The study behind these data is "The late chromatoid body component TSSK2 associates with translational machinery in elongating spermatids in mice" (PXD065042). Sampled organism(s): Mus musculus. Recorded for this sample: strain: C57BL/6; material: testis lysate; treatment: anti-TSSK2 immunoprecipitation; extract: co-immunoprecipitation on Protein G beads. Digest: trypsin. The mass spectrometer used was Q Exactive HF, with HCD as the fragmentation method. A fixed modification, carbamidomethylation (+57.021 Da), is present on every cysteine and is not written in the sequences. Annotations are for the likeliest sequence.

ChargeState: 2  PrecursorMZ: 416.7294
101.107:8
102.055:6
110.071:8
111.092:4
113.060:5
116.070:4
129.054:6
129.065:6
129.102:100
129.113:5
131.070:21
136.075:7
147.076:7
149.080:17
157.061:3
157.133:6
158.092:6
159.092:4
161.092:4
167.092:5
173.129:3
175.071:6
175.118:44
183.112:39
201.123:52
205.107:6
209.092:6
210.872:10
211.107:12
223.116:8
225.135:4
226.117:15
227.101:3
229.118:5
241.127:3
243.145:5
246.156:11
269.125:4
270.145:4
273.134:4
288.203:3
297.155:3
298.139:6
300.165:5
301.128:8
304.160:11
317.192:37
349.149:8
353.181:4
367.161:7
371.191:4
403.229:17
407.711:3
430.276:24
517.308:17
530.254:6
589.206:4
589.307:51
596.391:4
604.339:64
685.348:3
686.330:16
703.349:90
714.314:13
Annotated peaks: 604.339 [y6] | 201.123 [a2] | 175.118 [y1] | 317.192 [y3] | 430.276 [y4] | 517.308 [y5] | 211.107 [b2-H2O] | 246.156 [y2] | 298.139 [b3-H2O] | 158.092 [y1-NH3] | 102.055 [a1] | 229.118 [b2] | 300.165 [y3-NH3] | 129.113 [immonium R]
Peptide: EVSSLAAR - almost certain
Molecular formula: C34H61N11O13
Calculated monoisotopic mass: 831.4450 Da
Backbone bonds with an ion: 6 of 7
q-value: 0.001
Organism: Mus musculus
Observed mass: 831.444 Da
Order not fixed by the main ion series: E1-V2